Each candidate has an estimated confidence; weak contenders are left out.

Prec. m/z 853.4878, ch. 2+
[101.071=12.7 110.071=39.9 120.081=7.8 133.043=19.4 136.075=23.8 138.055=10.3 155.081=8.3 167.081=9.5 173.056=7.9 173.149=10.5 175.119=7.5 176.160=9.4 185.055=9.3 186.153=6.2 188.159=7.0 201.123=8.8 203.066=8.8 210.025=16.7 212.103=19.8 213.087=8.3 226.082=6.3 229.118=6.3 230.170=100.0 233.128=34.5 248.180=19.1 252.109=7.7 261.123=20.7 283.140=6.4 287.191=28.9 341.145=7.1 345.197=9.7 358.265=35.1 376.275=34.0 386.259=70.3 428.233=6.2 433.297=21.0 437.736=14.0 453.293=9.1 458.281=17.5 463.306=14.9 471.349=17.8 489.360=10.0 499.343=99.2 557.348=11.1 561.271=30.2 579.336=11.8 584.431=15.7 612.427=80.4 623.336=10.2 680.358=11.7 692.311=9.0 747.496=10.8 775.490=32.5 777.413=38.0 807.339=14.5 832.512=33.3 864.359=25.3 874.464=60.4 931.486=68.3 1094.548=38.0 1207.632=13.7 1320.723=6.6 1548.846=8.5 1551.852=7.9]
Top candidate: (tmt)-GVLLYGPPGC(cam)SK(tmt) (confident)
Chemical formula: C72[13C]8H130N16[15N]2O20S; Calculated mass: 1704.9639 Da; Cleavages seen: 11 of 11; Protein: ATPase family gene 2 protein homolog A (Afg2a, Q3UMC0); Organism: Mus musculus
Interpreted peaks:
* 376.28 = y1 +K(tmt)
* 463.31 = y2 +S
* 623.34 = y3 +C(cam)
* 680.36 = y4 +G
* 777.41 = y5 +P
* 874.46 = y6 +P
* 437.74 = y6^2
* 931.49 = y7 +G
* 1094.55 = y8 +Y
* 1207.63 = y9 +L
* 1320.72 = y10 +L
* 287.19 = b1 +(tmt)-G
* 386.26 = b2 +V
* 499.34 = b3 +L
* 612.43 = b4 +L
* 775.49 = b5 +Y
* 832.51 = b6 +G
* 358.27 = a2
* 471.35 = a3
* 584.43 = a4
* 747.50 = a5
* 155.08 = internal GP
* 133.04 = immonium C(cam)
* 136.08 = immonium Y
* 230.17 = tag ion

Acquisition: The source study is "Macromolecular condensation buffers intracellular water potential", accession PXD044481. The origin of the sample is Mus musculus. Proteolysis: trypsin. Spectra from Q Exactive, fragmentation method HCD.